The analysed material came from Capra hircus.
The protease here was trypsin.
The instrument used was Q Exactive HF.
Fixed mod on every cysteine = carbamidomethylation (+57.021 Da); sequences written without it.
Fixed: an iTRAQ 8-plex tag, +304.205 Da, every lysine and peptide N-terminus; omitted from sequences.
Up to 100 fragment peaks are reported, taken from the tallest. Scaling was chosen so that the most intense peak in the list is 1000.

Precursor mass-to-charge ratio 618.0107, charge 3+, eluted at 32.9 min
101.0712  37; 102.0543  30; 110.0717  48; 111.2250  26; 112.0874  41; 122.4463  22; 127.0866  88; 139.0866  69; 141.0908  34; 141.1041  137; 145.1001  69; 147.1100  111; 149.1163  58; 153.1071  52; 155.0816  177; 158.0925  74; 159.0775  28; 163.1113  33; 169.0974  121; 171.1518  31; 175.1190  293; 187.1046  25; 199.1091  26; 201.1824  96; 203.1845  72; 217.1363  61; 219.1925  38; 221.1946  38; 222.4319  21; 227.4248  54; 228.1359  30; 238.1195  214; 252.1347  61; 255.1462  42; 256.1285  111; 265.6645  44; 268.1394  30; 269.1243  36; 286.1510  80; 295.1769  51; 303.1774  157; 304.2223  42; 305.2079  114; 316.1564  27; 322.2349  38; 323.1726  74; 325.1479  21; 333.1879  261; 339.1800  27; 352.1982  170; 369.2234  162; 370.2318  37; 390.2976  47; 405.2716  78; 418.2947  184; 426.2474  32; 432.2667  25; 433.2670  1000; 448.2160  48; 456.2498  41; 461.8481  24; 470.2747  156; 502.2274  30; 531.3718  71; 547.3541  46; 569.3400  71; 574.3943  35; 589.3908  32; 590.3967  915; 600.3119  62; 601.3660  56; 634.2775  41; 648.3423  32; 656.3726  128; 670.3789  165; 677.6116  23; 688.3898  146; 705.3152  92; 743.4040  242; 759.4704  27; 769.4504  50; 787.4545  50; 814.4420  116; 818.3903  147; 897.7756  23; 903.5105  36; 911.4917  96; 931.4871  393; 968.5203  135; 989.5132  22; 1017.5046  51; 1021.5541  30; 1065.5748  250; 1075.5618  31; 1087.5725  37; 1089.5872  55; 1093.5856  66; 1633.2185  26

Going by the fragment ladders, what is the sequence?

The precursor sits at m/z 618.0107 with charge 3+, so the neutral mass is 1851.010 Da.

y ions: C-terminus first, starting mass water plus a proton (19.018):
y1 175.1190: +156.1012 = R
y3 369.2234: +194.1044 = a gap consistent with P + P
y4 470.2747: +101.0513 = T
y5 569.3400: +99.0653 = V
y6 656.3726: +87.0326 = S
y7 743.4040: +87.0314 = S
y8 814.4420: +71.0380 = A
y9 911.4917: +97.0497 = P
y10 968.5203: +57.0286 = G
y11 1065.5748: +97.0545 = P
Last y -> MH+ (whole peptide): 786.44 = an unread stretch

b ladder, read from the N-terminal end, beginning with a proton (1.007):
b1 433.2670: +432.2597 = Q with the terminal +304.21
b3 601.3660: +168.0990 = possibly A + P (order not shown)
b4 688.3898: +87.0238 = S
b5 787.4545: +99.0647 = V

From these steps alone: Q[168.0990]SVPGPASSVT[194.1044]R.

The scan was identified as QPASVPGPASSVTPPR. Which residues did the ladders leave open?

- PA: calculated 168.090, observed 168.0990
- PP: calculated 194.106, observed 194.1044
The whole peptide comes to 1851.016 Da, against 1851.010 measured.

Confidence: secure, 99%
Interpreted peaks:
mz,ion
101.07,imm Q
112.09,imm R-NH3
158.09,y1-NH3
175.12,y1
238.12,internal-PAS-H2O
252.13,internal-PGP
255.15,y2-NH3
256.13,internal-PAS
323.17,internal-PGPA
352.20,y3-NH3
369.22,y3
405.27,a1
433.27,b1
456.25,y9^2+
470.27,y4
569.34,y5
601.37,b3
656.37,y6
670.38,b4-H2O
688.39,b4
743.40,y7
759.47,a5
769.45,b5-H2O
787.45,b5
814.44,y8
911.49,y9
968.52,y10
1021.55,b8-NH3
1065.57,y11